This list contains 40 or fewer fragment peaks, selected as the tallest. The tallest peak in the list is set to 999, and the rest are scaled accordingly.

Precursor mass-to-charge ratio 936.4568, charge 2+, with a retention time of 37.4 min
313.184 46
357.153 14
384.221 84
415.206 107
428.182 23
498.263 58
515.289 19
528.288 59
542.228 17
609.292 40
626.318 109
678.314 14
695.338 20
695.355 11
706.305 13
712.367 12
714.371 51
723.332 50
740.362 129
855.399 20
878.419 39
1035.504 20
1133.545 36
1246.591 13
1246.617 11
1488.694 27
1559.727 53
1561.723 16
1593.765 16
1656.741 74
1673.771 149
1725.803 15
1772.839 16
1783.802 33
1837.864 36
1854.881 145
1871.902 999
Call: VVNANQNPGTYWIHMK
Probability: 0.99
Chemical formula: C84H126N24O23S | Monoisotopic mass: 1870.9148 Da | Error: -8.4 ppm | Explained intensity: 82% | Cleavages seen: 12 of 15 | Source protein: Laccase BP76 (A0A0S3AND7) | Precursor neutral mass: 1870.899 Da
Assignments: 313.184 b3; 384.221 b4; 415.206 y3; 428.182 int NANQ; 498.263 b5; 528.288 y4; 609.292 b6-NH3; 626.318 b6; 712.367 a7; 714.371 y5; 723.332 b7-NH3; 740.362 b7; 1035.504 y8; 1246.591 y10; 1488.694 y12; 1559.727 y13; 1656.741 y14-NH3; 1673.771 y14; 1725.803 b15; 1772.839 y15; 1871.902 precursor

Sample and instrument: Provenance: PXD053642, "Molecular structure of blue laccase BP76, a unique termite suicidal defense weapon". Organism(s): Neocapritermes taracua. Purified BP76 reduced with TCEP, alkylated with chloroacetamide, digested with LysC then trypsin; nanoLC on C18 (5–35% ACN, 35 min) coupled to timsTOF SCP, positive-mode DDA PASEF. The sample: material: purified blue laccase BP76 protein; extract: LysC and trypsin digest. The sample was digested using trypsin. Instrument: timsTOF SCP.